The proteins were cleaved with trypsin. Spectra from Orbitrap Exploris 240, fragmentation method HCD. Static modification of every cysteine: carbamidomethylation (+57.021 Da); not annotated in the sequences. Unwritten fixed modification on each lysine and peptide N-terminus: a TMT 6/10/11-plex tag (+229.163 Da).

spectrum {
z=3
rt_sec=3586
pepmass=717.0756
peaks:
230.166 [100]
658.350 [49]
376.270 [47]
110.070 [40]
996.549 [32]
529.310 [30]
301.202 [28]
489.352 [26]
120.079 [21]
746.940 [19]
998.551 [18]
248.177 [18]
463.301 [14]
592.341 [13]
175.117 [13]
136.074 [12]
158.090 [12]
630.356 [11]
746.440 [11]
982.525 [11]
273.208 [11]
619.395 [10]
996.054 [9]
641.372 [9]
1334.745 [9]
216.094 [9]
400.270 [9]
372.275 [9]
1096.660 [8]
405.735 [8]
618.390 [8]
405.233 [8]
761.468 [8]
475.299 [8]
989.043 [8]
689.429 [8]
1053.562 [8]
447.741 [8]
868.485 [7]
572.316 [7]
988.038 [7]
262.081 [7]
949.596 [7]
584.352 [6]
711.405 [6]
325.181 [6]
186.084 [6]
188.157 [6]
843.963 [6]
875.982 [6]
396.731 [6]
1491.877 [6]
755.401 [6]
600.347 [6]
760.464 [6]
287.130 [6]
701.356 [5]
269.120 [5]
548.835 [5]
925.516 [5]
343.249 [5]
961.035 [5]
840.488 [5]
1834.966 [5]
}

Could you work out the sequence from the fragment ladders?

Precursor (3+) at m/z 717.0756: neutral mass 2148.205 Da.

We read the y series from the C-terminus, starting from water plus a proton (19.018):
y1 376.270: +357.252 = K(+229.16)
y2 463.301: +87.031 = S
y3 592.341: +129.040 = E
y4 949.596: +357.255 = K(+229.16)
y5 1096.660: +147.064 = F
y? 1491.877: +395.217 = a gap, not read here
Spacing between the final y ion and MH+: 657.34 = a gap, not read here

b series from the N-terminal end, starting value H+ (1.007):
b1 301.202: +300.195 = A with the terminal +229.16
b2 400.270: +99.068 = V
b3 529.310: +129.040 = E
b4 658.350: +129.040 = E
b5 755.401: +97.051 = P
b6 868.485: +113.084 = L/I
b7 982.525: +114.040 = N
b8 1053.562: +71.037 = A

The spectrum is assigned to AVEEPLNAFKESK, calculated mass 2148.240 Da. The mass differences alone cannot distinguish L from I.

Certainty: 99%
Fragment ions:
intact tag 230.166
b4 658.350
y1 376.270
b3 529.310
b1 301.202
F immonium 120.079
y9++ 13C 746.940
y2 463.301
y3 592.341
internal-NA-CO 158.090
a4 630.356
y9++ 746.440
b7 982.525
a1 273.208
y7++ 641.372
b2 400.270
a2 372.275
y5 1096.660
y4++ 475.299
b8 1053.562
b6 868.485
y4 949.596
y6++ 584.352
prec-NH3+++ 711.405
internal-PLN 325.181
internal-NA 186.084
b11++ 843.963
y9 1491.877
b5 755.401
y5++ 548.835
a6 840.488